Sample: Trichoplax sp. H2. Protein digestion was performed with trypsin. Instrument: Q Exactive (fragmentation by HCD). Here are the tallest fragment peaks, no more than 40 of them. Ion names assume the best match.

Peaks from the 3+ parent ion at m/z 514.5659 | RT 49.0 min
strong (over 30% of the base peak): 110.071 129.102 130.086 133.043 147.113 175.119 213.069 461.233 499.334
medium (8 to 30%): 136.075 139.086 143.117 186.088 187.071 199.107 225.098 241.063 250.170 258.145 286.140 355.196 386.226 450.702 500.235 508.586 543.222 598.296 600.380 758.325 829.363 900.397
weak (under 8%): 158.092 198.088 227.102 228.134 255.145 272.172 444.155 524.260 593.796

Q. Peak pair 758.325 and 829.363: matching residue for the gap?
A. Peak-to-peak difference 71.038; matches alanine (A), residue mass 71.037.

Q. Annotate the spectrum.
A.
* 129.102 = y1-H2O
* 147.113 = y1
* 110.071 = H immonium
* 133.043 = a1
* 130.086 = y1-NH3
* 461.233 = y4
* 900.397 = y8
* 450.702 = y8++
* 758.325 = y6
* 258.145 = y2-H2O
* 500.235 = y9++
* 829.363 = y7
* 598.296 = y5
* 286.140 = internal-EGV
* 543.222 = b5
* 186.088 = internal-NA
* 187.071 = internal-EG
* 199.107 = internal-PE-CO
* 158.092 = internal-NA-CO
* 227.102 = internal-PE
* 444.155 = b4

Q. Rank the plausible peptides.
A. {"C[Carbamidomethyl]PEGVVAAC[Carbamidomethyl]HNAEK": "secure, 99%"}